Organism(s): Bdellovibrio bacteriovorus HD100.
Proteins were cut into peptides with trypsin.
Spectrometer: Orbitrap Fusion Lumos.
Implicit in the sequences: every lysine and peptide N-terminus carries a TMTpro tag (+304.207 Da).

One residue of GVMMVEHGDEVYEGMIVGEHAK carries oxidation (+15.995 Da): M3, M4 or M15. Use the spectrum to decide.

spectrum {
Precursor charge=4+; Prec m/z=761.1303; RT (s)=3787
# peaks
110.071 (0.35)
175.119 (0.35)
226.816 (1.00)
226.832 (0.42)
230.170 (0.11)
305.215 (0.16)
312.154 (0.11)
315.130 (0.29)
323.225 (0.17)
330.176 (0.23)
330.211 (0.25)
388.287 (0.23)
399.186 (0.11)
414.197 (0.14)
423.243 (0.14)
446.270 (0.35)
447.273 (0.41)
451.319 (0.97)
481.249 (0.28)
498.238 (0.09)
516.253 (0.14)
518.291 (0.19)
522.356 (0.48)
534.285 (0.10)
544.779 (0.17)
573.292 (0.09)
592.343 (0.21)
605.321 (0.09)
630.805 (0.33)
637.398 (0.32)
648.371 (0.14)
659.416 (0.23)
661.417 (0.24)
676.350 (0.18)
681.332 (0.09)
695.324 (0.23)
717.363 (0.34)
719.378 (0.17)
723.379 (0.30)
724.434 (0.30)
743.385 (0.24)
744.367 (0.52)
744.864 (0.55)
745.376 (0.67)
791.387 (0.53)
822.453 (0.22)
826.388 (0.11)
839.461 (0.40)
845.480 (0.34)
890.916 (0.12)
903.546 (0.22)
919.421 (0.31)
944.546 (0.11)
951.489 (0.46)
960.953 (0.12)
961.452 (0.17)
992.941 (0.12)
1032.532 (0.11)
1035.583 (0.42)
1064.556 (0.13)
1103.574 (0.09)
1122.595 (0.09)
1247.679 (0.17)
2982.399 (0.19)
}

A modification at M15 accounts for b9++ at 630.805, b11++ at 744.864 and b6+ at 951.489, whereas one at M4 does not. Ion(s) b9++ at 630.805, b11++ at 744.864 and b6+ at 951.489: match for M15, no match for M3. Site = M15; peptide = GVMMVEHGDEVYEGM[+15.9949]IVGEHAK.

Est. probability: 99%
Identified fragments: 451.319: y1+; 522.356: y2+; 659.416: y3+; 330.211: y3++; 845.480: y5+; 423.243: y5++; 944.546: y6+; 592.343: b3+; 723.379: b4+; 822.453: b5+; 951.489: b6+; 544.779: b7++; 573.292: b8++; 630.805: b9++; 695.324: b10++; 744.864: b11++; 826.388: b12++; 890.916: b13++; 919.421: b14++; 992.941: b15++; 110.071: Imm-H; 305.215: cleaved tag